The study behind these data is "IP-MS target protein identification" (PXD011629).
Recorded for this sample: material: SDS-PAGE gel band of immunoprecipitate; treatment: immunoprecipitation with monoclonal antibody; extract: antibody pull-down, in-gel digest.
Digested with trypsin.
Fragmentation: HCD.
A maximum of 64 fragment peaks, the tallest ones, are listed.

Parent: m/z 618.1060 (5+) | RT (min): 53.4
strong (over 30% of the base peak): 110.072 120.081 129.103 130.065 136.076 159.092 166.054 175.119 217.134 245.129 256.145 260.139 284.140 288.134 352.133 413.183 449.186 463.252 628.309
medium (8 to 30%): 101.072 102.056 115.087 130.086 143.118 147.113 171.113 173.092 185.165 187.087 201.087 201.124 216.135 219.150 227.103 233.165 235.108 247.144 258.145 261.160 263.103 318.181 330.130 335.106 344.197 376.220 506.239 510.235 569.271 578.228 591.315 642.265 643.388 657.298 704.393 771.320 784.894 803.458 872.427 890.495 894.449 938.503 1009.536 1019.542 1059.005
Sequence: SKPWEPFVAEEFAHQFHESVLQSTQK - 0.90
PTMs: none
Calculated monoisotopic mass: 3085.4934 Da
Mass error: +0.1 ppm
Share of listed intensity explained: 42%
Bonds covered: 12 of 25
Precursor neutral mass: 3085.494 Da
Labelled peaks: Q immonium = 101.072; E immonium = 102.056; H immonium = 110.072; F immonium = 120.081; y1-H2O = 129.103; y1-NH3 = 130.086; y1 = 147.113; W immonium = 159.092; b2 = 216.135; y2-NH3 = 258.145; int FVA = 318.181; int AEE = 330.130; int PFV = 344.197; y3 = 376.220; int PWE = 413.183; y4 = 463.252; int PWEP = 510.235; y5 = 591.315; b5 = 628.309; y6 = 704.393; y13++ = 784.894; y7 = 803.458; b7 = 872.427; y8 = 890.495; y9 = 1019.542